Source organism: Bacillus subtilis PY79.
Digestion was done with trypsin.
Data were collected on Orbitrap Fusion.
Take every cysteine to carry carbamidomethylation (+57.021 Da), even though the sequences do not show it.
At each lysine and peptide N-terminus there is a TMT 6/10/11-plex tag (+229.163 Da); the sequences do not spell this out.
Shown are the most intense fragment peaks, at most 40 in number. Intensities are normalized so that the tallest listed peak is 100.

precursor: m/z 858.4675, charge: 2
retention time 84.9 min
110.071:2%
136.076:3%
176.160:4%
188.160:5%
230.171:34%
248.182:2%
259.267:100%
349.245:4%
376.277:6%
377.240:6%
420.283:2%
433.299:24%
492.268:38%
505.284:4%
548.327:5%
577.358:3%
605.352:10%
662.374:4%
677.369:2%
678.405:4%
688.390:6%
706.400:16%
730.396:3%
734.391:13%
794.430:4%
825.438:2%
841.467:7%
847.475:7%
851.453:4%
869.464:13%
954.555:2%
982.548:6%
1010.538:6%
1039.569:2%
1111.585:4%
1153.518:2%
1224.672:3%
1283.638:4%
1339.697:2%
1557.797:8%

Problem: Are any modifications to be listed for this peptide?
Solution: Negative.

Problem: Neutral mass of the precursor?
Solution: 1714.920 Da, found by subtracting 1.00728 from the m/z and multiplying the difference by 2.

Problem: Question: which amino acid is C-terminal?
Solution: K, that is, lysine.

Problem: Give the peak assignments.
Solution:
mz,ion
376.28,y1+ +K
433.30,y2+ +G
548.33,y3+ +D
677.37,y4+ +E
734.39,y5+ +G
847.48,y6+ +I
1010.54,y7+ +Y
1111.59,y8+ +T
1224.67,y9+ +L
1339.70,y10+ +D
377.24,b1+ +F
492.27,b2+ +D
605.35,b3+ +L
706.40,b4+ +T
869.46,b5+ +Y
982.55,b6+ +I
1039.57,b7+ +G
1283.64,b9+ +ED
688.39,b4-H2O+
851.45,b5-H2O+
349.25,a1+
577.36,a3+
678.41,a4+
841.47,a5+
954.56,a6+
136.08,immonium Y
230.17,tag ion

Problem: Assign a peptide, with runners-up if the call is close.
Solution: FDLTYIGEDGK [99%]

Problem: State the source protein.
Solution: Threonine--tRNA ligase 1 (thrS, P18255), residues 501 to 511.

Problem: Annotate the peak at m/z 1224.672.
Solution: It is y9+ at m/z 1224.672: the last 9 residues (LTYIGEDGK), charge 1+.

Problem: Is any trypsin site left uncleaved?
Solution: There are none.